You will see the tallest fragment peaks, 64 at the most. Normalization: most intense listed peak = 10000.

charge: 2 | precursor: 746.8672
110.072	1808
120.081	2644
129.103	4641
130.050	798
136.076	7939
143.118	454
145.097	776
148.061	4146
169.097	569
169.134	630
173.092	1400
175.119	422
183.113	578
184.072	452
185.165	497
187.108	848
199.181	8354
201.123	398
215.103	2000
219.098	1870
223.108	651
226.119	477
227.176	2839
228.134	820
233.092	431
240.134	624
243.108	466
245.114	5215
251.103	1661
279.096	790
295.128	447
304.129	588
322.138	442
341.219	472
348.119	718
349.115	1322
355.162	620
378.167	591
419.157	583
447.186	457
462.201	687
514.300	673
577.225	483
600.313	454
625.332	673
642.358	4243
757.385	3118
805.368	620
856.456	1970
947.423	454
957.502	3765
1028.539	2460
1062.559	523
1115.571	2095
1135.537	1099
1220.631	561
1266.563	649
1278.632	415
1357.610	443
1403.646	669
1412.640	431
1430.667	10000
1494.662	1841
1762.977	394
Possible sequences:
- VDYSATVDQRLPE (99%)
Formula: C64H101N17O24 | Share of listed intensity explained: 50% | Cleavages seen: 11 of 12 | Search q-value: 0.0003 | From protein: 26S proteasome non-ATPase regulatory subunit 12 (PSMD12, O00232) | Position in protein: 18-30
What each peak is:
m/z 148.061: y1 +E
m/z 245.114: y2 +P
m/z 514.300: y4 +RL
m/z 642.358: y5 +Q
m/z 757.385: y6 +D
m/z 856.456: y7 +V
m/z 957.502: y8 +T
m/z 1028.539: y9 +A
m/z 1115.571: y10 +S
m/z 1278.632: y11 +Y
m/z 215.103: b2 +VD
m/z 378.167: b3 +Y
m/z 1135.537: b10
m/z 130.050: y1-H2O
m/z 625.332: y5-NH3
m/z 447.186: b4-H2O
m/z 187.108: a2
m/z 145.097: int(AT-CO)
m/z 173.092: int(AT)
m/z 183.113: int(TV-H2O)
m/z 201.123: int(TV)
m/z 223.108: int(YS-CO)
m/z 233.092: int(YS-H2O)
m/z 251.103: int(YS)
m/z 279.096: int(DY)
m/z 304.129: int(YSA-H2O)
m/z 322.138: int(YSA)
m/z 136.076: immonium Y

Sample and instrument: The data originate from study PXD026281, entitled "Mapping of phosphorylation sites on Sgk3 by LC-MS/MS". Sample source (organism): Homo sapiens. Recorded for this sample: strain: HEK 293T cells (expression host); material: purified recombinant Sgk3 protein; extract: GluC digest. The protein sample was treated with Glu-C for digestion. The mass spectrometer was Q Exactive. Peaks come from MaxQuant's processed lists, in which most multiply charged fragments are given as 1+.